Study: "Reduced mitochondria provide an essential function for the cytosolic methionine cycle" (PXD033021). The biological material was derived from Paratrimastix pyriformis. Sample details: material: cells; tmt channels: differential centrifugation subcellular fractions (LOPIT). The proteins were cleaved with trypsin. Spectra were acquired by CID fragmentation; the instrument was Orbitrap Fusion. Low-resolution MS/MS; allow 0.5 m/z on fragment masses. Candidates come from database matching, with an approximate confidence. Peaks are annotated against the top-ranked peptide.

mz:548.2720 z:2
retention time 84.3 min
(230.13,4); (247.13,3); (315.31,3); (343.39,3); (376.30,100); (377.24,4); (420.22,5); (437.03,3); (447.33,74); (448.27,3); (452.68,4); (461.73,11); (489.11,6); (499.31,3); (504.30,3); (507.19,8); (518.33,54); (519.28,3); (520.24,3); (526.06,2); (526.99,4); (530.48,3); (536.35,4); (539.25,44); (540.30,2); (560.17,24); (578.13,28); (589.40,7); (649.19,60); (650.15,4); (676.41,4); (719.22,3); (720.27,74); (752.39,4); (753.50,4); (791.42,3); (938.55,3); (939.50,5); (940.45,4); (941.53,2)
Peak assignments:
- y1+, 376.30
- y2+, 447.33
- y3+, 518.33
- y4+, 589.40
- y5+, 676.41
- y6+, 791.42
- y7++, 461.73
- b3+, 420.22
- b4+, 507.19
- b5+, 578.13
- b6+, 649.19
- b7+, 720.27
- b4-H2O+, 489.11
- b5-H2O+, 560.17
- precursor-H2O++, 539.25
- y1+ M+1, 377.24
- y2+ M+1, 448.27
- y3+ M+1, 519.28
- b6+ M+1, 650.15
Match: [+42.0106]-MMDSAAAK[+229.1629] (99%)
Formula: C42[13C]4H79N10[15N]O15S2; Precursor error: -0.8 ppm; Share of listed intensity explained: 88%; Backbone bonds with an ion: 7 of 7; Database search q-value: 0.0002; Observed mass: 1094.529 Da; Stretches of unproven order: none